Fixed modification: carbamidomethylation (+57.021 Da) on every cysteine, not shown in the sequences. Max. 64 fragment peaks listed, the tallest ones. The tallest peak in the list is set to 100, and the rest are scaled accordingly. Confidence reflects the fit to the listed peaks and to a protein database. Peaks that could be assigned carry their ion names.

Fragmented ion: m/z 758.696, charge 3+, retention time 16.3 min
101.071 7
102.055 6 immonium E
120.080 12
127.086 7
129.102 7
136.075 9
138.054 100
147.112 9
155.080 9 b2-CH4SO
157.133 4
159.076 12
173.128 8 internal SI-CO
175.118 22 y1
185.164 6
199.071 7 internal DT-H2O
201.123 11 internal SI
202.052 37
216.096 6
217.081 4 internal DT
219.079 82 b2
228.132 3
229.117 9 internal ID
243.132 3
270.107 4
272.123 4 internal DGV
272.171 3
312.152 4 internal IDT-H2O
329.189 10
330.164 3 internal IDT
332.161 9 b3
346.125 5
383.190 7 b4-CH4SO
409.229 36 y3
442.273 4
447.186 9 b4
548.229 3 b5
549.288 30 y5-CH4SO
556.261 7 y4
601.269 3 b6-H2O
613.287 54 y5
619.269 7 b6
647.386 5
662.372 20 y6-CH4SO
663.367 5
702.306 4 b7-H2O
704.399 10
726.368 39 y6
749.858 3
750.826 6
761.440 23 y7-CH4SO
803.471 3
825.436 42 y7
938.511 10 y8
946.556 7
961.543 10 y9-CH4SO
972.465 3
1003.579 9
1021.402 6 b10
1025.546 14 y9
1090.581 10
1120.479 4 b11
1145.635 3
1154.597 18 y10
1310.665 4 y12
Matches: {"AM[+15.9949]IDTATEDGVESIVLGM[+15.9949]PHR": "very strong"}
Modified residues: oxidation on M2 and oxidation on M18
Theoretical neutral mass: 2273.0668 Da
Share of listed intensity explained: 63%
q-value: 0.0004
Protein: 2-oxoglutarate dehydrogenase, mitochondrial (ogdh, Q54JE4)
Residues: 282-302
Species: Dictyostelium discoideum
Observed mass: 2273.066 Da

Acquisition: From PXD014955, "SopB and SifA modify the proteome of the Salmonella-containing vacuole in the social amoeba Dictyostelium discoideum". Organisms in this study: Dictyostelium discoideum and Salmonella enterica subsp. enterica serovar Typhimurium str. 14028S. Experimental condition: fraction: gel slice 3. The digestion used trypsin. Fragmentation was carried out by HCD, with Q Exactive as the instrument.